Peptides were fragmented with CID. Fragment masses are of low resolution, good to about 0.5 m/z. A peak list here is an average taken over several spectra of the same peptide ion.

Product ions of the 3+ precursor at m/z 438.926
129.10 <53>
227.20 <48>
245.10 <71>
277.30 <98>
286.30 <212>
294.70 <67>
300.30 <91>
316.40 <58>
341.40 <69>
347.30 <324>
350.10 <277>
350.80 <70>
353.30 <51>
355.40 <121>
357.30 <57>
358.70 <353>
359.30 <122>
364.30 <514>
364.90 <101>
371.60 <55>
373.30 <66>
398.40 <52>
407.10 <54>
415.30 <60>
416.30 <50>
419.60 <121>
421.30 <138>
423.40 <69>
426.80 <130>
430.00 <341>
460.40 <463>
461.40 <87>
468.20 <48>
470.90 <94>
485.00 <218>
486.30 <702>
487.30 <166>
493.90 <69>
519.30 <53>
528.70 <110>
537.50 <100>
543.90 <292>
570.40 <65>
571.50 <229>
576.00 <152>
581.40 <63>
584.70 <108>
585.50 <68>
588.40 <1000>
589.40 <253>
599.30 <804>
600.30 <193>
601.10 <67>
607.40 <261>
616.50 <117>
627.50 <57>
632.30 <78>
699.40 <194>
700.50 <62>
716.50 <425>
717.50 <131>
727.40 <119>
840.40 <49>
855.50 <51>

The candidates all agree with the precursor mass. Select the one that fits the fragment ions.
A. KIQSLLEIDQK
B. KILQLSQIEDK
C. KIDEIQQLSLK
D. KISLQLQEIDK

C
Compare the matched b and y ions: 8 for A, 6 for B, 18 for C and 8 for D.

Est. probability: 0.99
Identified fragments: {"294.70": "y5++", "300.30": "b5++", "347.30": "y3", "355.40": "b6-H2O++", "357.30": "b3", "358.70": "y6++", "364.30": "b6++", "415.30": "y7++", "460.40": "y4", "461.40": "y4 iso1", "468.20": "b4-H2O", "470.90": "y8-H2O++", "485.00": "b8++", "486.30": "b4", "487.30": "b4 iso1", "519.30": "b9-H2O++", "537.50": "y9++", "570.40": "y5-H2O", "576.00": "b10-H2O++", "581.40": "b5-H2O", "588.40": "y5", "589.40": "y5 iso1", "599.30": "b5", "600.30": "b5 iso1", "716.50": "y6", "717.50": "y6 iso1", "727.40": "b6", "855.50": "b7"}